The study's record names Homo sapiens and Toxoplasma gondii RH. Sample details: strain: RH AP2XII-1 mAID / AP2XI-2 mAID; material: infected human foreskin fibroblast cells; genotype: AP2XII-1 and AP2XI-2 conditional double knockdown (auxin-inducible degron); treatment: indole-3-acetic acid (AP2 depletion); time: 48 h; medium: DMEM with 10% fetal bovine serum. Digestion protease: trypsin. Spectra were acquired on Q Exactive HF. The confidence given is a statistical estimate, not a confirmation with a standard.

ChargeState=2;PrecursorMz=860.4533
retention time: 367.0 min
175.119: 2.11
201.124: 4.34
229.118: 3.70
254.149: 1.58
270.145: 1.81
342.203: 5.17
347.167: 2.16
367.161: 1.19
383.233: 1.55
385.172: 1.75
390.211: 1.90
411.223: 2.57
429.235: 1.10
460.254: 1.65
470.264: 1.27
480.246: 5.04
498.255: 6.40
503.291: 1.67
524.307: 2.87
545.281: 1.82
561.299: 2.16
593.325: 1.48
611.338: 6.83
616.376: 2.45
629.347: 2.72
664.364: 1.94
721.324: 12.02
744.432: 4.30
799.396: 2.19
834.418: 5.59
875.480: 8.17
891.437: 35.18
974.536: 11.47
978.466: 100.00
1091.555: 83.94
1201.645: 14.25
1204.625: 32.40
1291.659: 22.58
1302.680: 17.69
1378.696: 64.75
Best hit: DLISSLISGLC[Carbamidomethyl]TIGDR
Reliability: 99%
Elemental formula: C72H126N20O26S
Calculated monoisotopic mass: 1718.8873 Da
Precursor mass error: +2.8 ppm
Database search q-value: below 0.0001
From protein: ATP citrate synthase (BN1205_064300, B9Q7D3)
Protein positions: 1094-1109
Observed mass: 1718.892 Da
Residues the ladder does not order: D1-L2, G14-D15
What each peak is:
| m/z | ion |
|---|---|
| 175.12 | y1 |
| 201.12 | a2 |
| 229.12 | b2 |
| 342.20 | b3 |
| 347.17 | y3 |
| 411.22 | b4-H2O |
| 429.24 | b4 |
| 460.25 | y4 |
| 498.26 | b5-H2O |
| 561.30 | y5 |
| 611.34 | b6-H2O |
| 629.35 | b6 |
| 721.32 | y6 |
| 834.42 | y7 |
| 891.44 | y8 |
| 978.47 | y9 |
| 1091.56 | y10 |
| 1204.63 | y11 |
| 1291.66 | y12 |
| 1378.70 | y13 |